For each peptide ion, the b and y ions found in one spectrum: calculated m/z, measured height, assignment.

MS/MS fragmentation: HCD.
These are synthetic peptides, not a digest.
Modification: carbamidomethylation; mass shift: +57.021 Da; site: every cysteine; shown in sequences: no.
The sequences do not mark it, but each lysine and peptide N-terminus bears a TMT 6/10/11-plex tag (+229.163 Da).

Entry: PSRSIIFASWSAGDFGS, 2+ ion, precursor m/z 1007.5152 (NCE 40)
106.050 90 y1
163.071 90 y2
310.140 290 y3
414.255 130 b2
551.335 589 b8++
570.356 230 b3
594.851 999 b9++
657.388 220 b4
687.890 220 b10++
731.406 340 b11++
766.925 120 b12++
770.472 240 b5
852.949 390 b14++
883.556 360 b6
1030.625 410 b7
1101.662 290 b8
1188.694 460 b9

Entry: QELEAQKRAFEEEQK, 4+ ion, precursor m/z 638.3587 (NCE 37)
120.081 120 imm(F)
358.229 230 b1
376.276 599 y1
481.289 250 b8+++
487.271 460 b2
504.334 539 y2
504.968 50 b9+++
553.991 90 b10+++
597.005 490 b11+++
600.355 350 b3
608.012 999 y11+++
633.377 539 y3
640.019 360 b12+++
643.379 220 b7++
683.034 340 b13+++
688.721 400 y13+++
721.430 50 b8++
725.720 200 b14+++
729.398 689 b4
731.735 779 y14+++
762.419 509 y4
800.435 480 b5
891.462 200 y5
895.004 80 b11++
959.525 100 b12++
1024.047 160 b13++
1038.531 120 y6
1088.076 90 b14++
1097.099 250 y14++
1109.568 240 y7

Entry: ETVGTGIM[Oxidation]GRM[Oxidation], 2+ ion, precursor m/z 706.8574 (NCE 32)
359.213 999 b1
460.260 500 b2
559.329 749 b3
616.350 250 b4
624.334 500 b10++
717.398 500 b5
774.419 999 b6
887.504 999 b7

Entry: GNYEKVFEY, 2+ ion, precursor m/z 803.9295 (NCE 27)
287.192 30 b1
401.235 50 b2
525.803 190 b5++
564.298 60 b3
575.337 440 b6++
648.871 509 b7++
693.341 140 b4
713.393 999 b8++
914.518 140 y5
1043.561 70 y6
1050.598 30 b5
1149.667 30 b6
1206.624 60 y7
1320.667 40 y8

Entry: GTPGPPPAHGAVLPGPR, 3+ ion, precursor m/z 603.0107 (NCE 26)
175.119 20 y1
272.172 10 y2
287.192 20 b1
388.239 140 b2
426.246 130 y4
452.262 230 y9++
521.288 80 b9++
536.307 30 y11++
539.330 60 y5
542.314 999 b4
549.798 110 b10++
584.833 150 y12++
585.317 160 b11++
633.359 60 y13++
634.851 80 b12++
638.398 90 y6
639.366 60 b5
661.870 10 y14++
691.393 20 b13++
709.436 110 y7
736.419 20 b6
766.457 509 y8
903.516 190 y9
904.509 290 b8
974.553 120 y10
1071.606 320 y11
1168.659 160 y12

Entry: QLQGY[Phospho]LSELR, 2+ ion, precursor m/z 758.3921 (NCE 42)
175.119 989 y1
288.203 959 y2
358.229 999 b1
417.246 80 y3
471.313 430 b2
504.278 110 y4
599.371 370 b3
617.362 70 y5
656.393 420 b4
860.391 20 y6
899.423 250 b5
917.413 150 y7
1012.507 70 b6
1099.539 40 b7
1158.555 110 y9
1228.581 60 b8
1341.665 60 b9